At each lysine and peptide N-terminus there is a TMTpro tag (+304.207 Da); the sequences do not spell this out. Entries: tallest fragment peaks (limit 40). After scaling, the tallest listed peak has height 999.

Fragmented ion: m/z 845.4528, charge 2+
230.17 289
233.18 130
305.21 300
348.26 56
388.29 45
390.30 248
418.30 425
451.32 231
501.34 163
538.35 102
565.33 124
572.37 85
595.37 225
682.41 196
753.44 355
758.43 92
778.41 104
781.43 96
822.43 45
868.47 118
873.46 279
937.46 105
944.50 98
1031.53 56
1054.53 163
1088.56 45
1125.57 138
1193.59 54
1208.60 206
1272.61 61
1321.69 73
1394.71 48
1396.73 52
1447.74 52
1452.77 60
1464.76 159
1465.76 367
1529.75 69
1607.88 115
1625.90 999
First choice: LM(ox)AGEDASGSK [0.99]
Modifications: oxidation on M2; Formula: C58[13C]14H122N14[15N]4O25S; Theoretical neutral mass: 1688.8900 Da; Explained intensity: 58%; Cleavages seen: 9 of 10; From protein: Zinc finger FYVE domain-containing protein 21 (Zfyve21, Q8VCM3); Residues: 201-211; Species: Mus musculus; Precursor neutral mass: 1688.891 Da; Order taken from the database: G4-E5
Fragment ions:
305.21  tag ion
390.30  a1
418.30  b1
451.32  y1
501.34  b2-CH4SO
538.35  y2
565.33  b2
572.37  b3-CH4SO
595.37  y3
682.41  y4
753.44  y5
758.43  b5-CH4SO
822.43  b5
868.47  y6
873.46  b6-CH4SO
937.46  b6
944.50  b7-CH4SO
1031.53  b8-CH4SO
1054.53  y8
1088.56  b9-CH4SO
1125.57  y9
1208.60  y10-CH4SO
1272.61  y10

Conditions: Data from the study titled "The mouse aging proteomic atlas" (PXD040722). Organism(s): Mus musculus. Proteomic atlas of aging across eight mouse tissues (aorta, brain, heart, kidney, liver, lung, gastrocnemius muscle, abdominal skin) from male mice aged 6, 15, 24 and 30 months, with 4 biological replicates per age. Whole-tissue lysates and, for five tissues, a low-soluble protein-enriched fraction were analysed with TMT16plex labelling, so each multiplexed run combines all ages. Experimental condition: strain: C57BL/6J; genotype: wild type; mixed in run: ages 6, 15, 24 and 30 months. Proteins were digested with trypsin. Note that the instrument was Orbitrap Fusion Lumos.